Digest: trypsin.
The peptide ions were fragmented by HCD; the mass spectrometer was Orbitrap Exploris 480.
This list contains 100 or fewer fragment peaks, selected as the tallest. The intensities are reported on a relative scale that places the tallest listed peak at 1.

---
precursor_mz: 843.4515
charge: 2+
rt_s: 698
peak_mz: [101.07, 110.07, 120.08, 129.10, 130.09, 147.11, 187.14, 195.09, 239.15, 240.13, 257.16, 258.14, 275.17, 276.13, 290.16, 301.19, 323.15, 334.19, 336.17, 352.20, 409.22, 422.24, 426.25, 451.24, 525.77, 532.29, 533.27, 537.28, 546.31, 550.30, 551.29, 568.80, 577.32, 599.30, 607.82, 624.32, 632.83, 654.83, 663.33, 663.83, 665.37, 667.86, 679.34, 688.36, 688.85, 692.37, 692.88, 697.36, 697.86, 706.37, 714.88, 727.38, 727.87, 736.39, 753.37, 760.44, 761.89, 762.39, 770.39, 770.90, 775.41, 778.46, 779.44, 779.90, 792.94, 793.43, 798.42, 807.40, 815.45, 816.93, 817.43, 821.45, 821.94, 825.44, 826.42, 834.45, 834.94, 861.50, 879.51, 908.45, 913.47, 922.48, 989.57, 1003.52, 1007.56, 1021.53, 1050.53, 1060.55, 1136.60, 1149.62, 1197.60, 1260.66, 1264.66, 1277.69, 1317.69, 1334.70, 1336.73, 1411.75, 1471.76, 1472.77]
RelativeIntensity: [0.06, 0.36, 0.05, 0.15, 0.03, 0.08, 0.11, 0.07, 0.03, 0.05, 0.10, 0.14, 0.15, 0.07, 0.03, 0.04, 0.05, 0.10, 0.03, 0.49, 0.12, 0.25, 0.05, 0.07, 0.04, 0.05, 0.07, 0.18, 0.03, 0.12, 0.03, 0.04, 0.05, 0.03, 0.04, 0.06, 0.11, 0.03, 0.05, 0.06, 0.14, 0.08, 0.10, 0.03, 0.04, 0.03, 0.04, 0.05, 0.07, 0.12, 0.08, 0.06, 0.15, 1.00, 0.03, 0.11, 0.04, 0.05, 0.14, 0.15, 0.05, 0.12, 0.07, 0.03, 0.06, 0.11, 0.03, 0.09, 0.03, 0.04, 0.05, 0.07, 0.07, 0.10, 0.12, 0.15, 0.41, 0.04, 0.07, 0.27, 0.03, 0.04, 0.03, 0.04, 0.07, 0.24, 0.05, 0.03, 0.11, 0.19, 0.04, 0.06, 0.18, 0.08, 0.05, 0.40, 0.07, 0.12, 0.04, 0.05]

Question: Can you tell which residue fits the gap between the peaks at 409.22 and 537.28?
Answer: The distance between the peaks is 128.06, which fits the residue mass of glutamine (Q), 128.06.

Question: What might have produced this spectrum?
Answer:
1. TLHGQKLTQEQFQK 0.99

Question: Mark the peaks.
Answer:
y1 147.11
y2 275.17
y3 422.24
y4 550.30
y5 679.34
y6 807.40
y7 908.45
y8 1021.53
y9 1149.62
y10 1277.69
y11 1334.70
y11^2 667.86
y12 1471.76
y12^2 736.39
b3 352.20
b4 409.22
b5 537.28
b6 665.37
b7 778.46
b8 879.51
b9 1007.56
b10 1136.60
b10^2 568.80
b11 1264.66
b11^2 632.83
b12^2 706.37
b13^2 770.39
y1-H2O 129.10
y1-NH3 130.09
y2-H2O 257.16
y2-NH3 258.14
y4-H2O 532.29
y4-NH3 533.27
y8-H2O 1003.52
y10-NH3 1260.66
y11-NH3 1317.69
y12-H2O^2 727.38
y12-NH3^2 727.87
b3-H2O 334.19
b7-H2O 760.44
b8-H2O 861.50
b11-NH3^2 624.32
b12-H2O^2 697.36
b12-NH3^2 697.86
b13-NH3^2 761.89
a2 187.14
p-H2O^2 834.45
p-NH3^2 834.94
int. HG 195.09
int. QF 276.13
int. HGQ 323.15
int. HGQK 451.24
imm Q 101.07
imm H 110.07
imm F 120.08
b13-NH3^2+i 762.39
b13^2+i 770.90
y12+i 1472.77

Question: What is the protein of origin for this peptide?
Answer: PpiC-type peptidyl-prolyl cis-trans isomerase (Amuc_0167, B2ULW7), residues 154 to 167.